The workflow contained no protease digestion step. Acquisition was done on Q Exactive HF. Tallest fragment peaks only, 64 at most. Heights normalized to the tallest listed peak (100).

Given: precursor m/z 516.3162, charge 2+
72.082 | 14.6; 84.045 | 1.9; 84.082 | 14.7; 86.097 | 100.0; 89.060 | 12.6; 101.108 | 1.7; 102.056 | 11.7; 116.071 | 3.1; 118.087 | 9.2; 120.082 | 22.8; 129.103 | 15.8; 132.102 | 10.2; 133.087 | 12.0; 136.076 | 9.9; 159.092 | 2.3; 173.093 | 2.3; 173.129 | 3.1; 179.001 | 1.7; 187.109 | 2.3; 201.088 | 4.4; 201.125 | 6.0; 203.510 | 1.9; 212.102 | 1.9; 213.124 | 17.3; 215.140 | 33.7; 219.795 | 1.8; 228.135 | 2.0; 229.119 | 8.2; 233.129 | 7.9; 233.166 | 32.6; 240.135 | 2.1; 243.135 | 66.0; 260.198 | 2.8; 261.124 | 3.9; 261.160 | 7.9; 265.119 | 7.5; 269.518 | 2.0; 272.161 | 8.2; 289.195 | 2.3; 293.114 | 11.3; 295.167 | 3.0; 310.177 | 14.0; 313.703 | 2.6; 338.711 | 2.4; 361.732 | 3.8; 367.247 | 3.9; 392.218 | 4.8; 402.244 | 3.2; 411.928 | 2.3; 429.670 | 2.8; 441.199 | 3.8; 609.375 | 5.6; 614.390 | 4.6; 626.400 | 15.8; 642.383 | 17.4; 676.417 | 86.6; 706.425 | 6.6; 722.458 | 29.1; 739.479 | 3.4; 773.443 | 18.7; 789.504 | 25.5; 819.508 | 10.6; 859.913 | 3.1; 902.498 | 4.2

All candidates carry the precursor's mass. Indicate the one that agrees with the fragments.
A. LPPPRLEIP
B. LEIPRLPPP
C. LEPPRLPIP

Answer: B
How many b and y ions match? 2 for A, 11 for B and 5 for C.

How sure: 0.99
Assigned peaks:
116.071 y1
213.124 y2
310.177 y3
676.417 y6
338.711 y6²⁺
789.504 y7
243.135 b2
609.375 b5
722.458 b6
361.732 b6²⁺
819.508 b7
215.140 a2
367.247 IPR internal
84.045 immonium E-H2O
86.097 immonium L/I
102.056 immonium E